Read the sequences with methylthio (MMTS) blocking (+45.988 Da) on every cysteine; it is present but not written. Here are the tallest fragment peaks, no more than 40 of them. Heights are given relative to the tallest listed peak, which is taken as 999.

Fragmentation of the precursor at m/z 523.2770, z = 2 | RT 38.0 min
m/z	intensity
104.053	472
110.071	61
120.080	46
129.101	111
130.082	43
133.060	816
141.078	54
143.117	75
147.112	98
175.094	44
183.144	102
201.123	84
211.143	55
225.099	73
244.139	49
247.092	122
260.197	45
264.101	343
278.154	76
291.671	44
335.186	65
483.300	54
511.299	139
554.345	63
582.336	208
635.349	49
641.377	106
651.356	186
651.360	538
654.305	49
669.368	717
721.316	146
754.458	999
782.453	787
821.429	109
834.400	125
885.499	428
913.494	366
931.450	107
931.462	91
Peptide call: RSPGLASIMN
Estimated probability: 99%
Modified residues: none; Intensity explained: 73%; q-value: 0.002; Stretches of unproven order: R1-S2, P3-L5
Annotated peaks: {"133.06": "y1 +N", "264.10": "y2 +M", "244.14": "b2 +RS", "511.30": "b5 +PGL", "582.34": "b6 +A", "291.67": "b6²⁺", "669.37": "b7 +S", "335.19": "b7²⁺", "782.45": "b8 +I", "913.49": "b9 +M", "651.36": "b7-H2O", "483.30": "a5", "554.35": "a6", "641.38": "a7", "754.46": "a8", "885.50": "a9", "201.12": "internal SI", "104.05": "imm(M)"}

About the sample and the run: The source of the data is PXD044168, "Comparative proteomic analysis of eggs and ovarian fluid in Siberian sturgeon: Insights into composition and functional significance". Sample from Acipenser baerii. Digestion: trypsin. Note that the instrument was Orbitrap Exploris 480.